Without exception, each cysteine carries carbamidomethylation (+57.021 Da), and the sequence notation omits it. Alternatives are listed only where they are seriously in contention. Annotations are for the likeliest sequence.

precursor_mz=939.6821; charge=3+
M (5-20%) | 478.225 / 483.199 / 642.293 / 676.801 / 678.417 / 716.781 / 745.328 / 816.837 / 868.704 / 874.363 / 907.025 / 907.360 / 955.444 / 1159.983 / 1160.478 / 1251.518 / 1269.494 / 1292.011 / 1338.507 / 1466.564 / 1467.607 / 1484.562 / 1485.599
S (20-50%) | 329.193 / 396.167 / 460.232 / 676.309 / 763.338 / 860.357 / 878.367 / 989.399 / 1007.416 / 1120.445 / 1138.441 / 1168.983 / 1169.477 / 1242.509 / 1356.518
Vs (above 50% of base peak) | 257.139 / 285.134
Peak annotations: 257.139 = a(2) | 285.134 = b(2) | 329.193 = y(3) | 396.167 = b(3)-H2O | 460.232 = y(4) | 478.225 = b(9)-H3PO4++ | 483.199 = b(4)-H2O | 642.293 = b(13)-H3PO4++ | 676.309 = y(6) | 745.328 = y(7)-H2O | 763.338 = y(7) | 860.357 = y(8)-H2O | 878.367 = y(8) | 907.025 = precursor-H3PO4+++ | 907.360 = precursor-H3PO4+++ M+1 | 955.444 = b(9)-H3PO4 | 989.399 = y(9)-H2O | 1007.416 = y(9) | 1120.445 = y(10)-H2O | 1138.441 = y(10) | 1269.494 = y(11) | 1338.507 = y(12)-H3PO4 | 1466.564 = y(14)-H3PO4
Putative IDs:
#1 HFESTGRAS(+79.97)AEGAS(+79.97)MMEDSSEMGPR (0.45)
#2 HFES(+79.97)TGRASAEGAS(+79.97)MMEDSSEMGPR (0.35)
#3 HFEST(+79.97)GRASAEGAS(+79.97)MMEDSSEMGPR (0.15)
The peaks do not settle the modification site.
Observed mass: 2816.024 Da

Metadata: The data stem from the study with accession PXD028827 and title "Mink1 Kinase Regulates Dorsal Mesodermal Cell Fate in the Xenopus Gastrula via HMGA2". This sample is of Xenopus tropicalis origin. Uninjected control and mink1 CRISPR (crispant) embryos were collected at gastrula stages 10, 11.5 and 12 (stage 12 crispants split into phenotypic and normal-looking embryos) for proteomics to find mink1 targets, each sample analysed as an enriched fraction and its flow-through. Sample details: material: whole embryo lysate, soluble fraction; genotype: mink1 crispant; treatment: Cas9 with mink1 sgRNA injection; time: stage 12. MS used: LTQ Orbitrap Elite.